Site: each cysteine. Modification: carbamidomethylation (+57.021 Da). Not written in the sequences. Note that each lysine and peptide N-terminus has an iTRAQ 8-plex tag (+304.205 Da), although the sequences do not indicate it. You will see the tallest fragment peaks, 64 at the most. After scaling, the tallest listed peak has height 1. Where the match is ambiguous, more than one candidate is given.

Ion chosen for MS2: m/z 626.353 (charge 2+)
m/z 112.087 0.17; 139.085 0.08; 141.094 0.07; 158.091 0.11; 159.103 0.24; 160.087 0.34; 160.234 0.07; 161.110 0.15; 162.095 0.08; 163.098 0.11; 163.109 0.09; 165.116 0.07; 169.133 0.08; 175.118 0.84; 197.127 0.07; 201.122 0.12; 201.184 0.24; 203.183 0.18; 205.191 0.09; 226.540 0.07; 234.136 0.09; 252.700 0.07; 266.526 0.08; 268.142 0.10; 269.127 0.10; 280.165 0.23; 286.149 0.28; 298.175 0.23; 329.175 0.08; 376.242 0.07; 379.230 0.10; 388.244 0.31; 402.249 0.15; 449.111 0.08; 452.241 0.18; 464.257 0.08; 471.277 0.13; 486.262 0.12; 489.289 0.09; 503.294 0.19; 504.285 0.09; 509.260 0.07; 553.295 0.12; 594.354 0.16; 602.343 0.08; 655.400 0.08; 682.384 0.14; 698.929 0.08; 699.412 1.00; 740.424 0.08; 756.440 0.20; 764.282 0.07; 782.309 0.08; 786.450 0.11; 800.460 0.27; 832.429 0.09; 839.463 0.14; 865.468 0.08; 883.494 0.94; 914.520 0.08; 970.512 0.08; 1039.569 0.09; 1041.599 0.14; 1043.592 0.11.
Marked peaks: {"y6": 699.412, "y1": 175.118, "y2-NH3": 286.149, "y7": 800.460, "int(TPV-H2O)": 280.165, "int(TPV)": 298.175, "y4": 503.294, "b1": 452.241, "imm. R-NH3": 112.087, "precursor-CH4SO²⁺": 594.354, "y3": 402.249, "y6-NH3": 682.384, "y4-NH3": 486.262, "b2": 553.295, "y1-NH3": 158.091, "b2-CH4SO": 489.289, "int(TVQ)": 329.175}
Best candidate: M(ox)TPVTVQR, 99%
Chemical formula: C46[13C]7H94N15[15N]O16S
Share of listed intensity explained: 42%
Cleavages seen: 5 of 7
Neutral mass: 1250.691 Da
Order taken from the database: P3-V4, V6-Q7

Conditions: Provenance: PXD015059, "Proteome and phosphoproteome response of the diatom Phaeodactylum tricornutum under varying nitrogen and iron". Species sampled: Phaeodactylum tricornutum. Sample conditions: material: cells; fraction: fraction 2. Analysis was carried out on LTQ Orbitrap Velos.